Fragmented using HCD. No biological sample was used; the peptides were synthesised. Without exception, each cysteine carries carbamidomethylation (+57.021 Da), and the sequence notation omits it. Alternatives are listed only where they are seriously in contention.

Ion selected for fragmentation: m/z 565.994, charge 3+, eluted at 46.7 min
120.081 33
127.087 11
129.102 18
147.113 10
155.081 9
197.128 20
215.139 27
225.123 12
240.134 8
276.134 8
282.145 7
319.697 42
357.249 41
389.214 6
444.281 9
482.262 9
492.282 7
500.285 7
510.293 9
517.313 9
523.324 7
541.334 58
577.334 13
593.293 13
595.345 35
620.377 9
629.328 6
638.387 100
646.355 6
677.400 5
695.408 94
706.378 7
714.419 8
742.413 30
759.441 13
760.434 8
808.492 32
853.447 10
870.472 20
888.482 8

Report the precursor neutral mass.
1694.960 Da. Working: subtract the proton mass 1.00728 from the m/z, then multiply by 3.

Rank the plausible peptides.
ELEKLFQLGPPSPLK - 99%

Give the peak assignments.
y6 638.387, y7 695.408, y5 541.334, y6^2+ 319.697, y3 357.249, b5-H2O 595.345, immonium F 120.081, y8 808.492, b6-H2O 742.413, a2 215.139, b7-H2O 870.472, y1-H2O 129.102, b2-H2O 225.123, internal GP-CO 127.087, y1 147.113, internal GP 155.081, y4 444.281, b4-H2O 482.262, y6-H2O 620.377, internal KLFQ 517.313, b7 888.482, internal FQ 276.134, internal PPS 282.145, b8-H2O^2+ 492.282, y5-H2O 523.324, y7-H2O 677.400

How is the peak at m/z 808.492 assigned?
Identity of m/z 808.492: y8 - the last 8 residues (LGPPSPLK), charge 1+.

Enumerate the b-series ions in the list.
b7.

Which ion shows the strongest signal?
For m/z 638.387, the assignment is y6: the last 6 residues (PPSPLK), charge 1+.